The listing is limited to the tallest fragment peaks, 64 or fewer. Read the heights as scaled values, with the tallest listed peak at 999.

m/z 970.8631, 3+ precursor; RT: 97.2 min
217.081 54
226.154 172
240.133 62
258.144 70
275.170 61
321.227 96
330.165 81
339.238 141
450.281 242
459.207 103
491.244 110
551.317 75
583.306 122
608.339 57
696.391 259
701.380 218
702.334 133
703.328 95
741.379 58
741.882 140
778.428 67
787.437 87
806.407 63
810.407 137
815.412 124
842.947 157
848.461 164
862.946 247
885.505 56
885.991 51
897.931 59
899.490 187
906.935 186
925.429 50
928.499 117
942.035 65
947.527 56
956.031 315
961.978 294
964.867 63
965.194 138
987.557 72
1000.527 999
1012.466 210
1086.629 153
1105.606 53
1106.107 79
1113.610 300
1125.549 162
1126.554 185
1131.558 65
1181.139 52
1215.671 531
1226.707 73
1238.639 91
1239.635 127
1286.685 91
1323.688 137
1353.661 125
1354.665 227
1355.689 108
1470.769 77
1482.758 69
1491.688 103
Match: KPLPDHVSIVEPKDEILPTTPISEQK
ID confidence: 0.99
Mods: none | Molecular formula: C131H216N32O42 | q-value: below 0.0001 | Stretches of unproven order: K1-P2, P4-D5, H6-V7, S8-I9, P12-K13, P18-T20, P21-I22, S23-E24, Q25-K26
Assignments:
217.081	internal-SE
226.154	b2
258.144	y2-NH3
275.170	y2
321.227	b3-H2O
330.165	internal-ISE
339.238	b3
491.244	y4
551.317	b5
583.306	internal-PKDEI
608.339	b11^2
696.391	internal-PKDEIL
701.380	y6
778.428	b14^2
787.437	b7
842.947	b15^2
848.461	y15^2
899.490	b16^2
947.527	b17-NH3^2
956.031	b17^2
964.867	precursor-H2O^3
965.194	precursor-NH3^3
987.557	b9
1000.527	y9
1086.629	b10
1105.606	b20^2
1106.107	b20^2 13C
1113.610	y10
1215.671	b11
1226.707	y11
1286.685	y23^2
1470.769	y13

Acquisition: Species in the dataset: Homo sapiens and Mus musculus. Proteolysis: trypsin. The mass spectrometer was Q Exactive.